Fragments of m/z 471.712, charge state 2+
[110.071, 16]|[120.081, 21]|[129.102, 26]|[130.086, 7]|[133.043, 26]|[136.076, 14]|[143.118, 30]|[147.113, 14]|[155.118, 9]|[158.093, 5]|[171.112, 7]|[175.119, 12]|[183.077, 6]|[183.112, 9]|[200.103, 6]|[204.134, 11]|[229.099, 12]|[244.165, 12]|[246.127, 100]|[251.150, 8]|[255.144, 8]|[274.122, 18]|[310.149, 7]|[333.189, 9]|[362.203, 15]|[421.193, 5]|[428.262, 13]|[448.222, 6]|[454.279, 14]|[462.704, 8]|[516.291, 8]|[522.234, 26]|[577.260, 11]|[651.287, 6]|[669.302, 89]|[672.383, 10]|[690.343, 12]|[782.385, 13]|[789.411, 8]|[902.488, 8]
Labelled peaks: 246.127 = a2, 669.302 = y6, 133.043 = a1, 129.102 = y1-H2O, 522.234 = y5, 120.081 = imm F, 274.122 = b2, 362.203 = y4, 147.113 = y1, 782.385 = y7, 204.134 = y2, 462.704 = parent-H2O++, 130.086 = y1-NH3, 651.287 = y6-H2O, 421.193 = b3
Call: C(cam)LFC(cam)GTGK
Estimated confidence: 0.99
Modified residues: carbamidomethylation on C1 and carbamidomethylation on C4
Molecular formula: C39H63N11O12S2
Bonds covered: 6 of 7
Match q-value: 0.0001
Neutral mass: 941.409 Da
Residues the ladder does not order: G5-T6
Apparently also in the isolation window: AQTAHLVLEDGTR/3 at m/z 470.92, with 175.119 = y1, 200.103 = b2, 333.189 = y3, 577.260 = y5, 690.343 = y6, 789.411 = y7, 902.488 = y8

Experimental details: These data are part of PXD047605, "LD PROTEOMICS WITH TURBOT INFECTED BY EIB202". Sample: Scophthalmus maximus. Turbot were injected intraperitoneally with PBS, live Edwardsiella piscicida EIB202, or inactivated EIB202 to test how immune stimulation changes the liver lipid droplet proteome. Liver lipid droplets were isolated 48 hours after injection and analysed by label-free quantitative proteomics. Recorded for this sample: material: liver lipid droplets; time: 48 hours post-injection; treatment: PBS injection (control). The digest was prepared with trypsin. The instrument was Q Exactive HF, and the fragmentation method was HCD.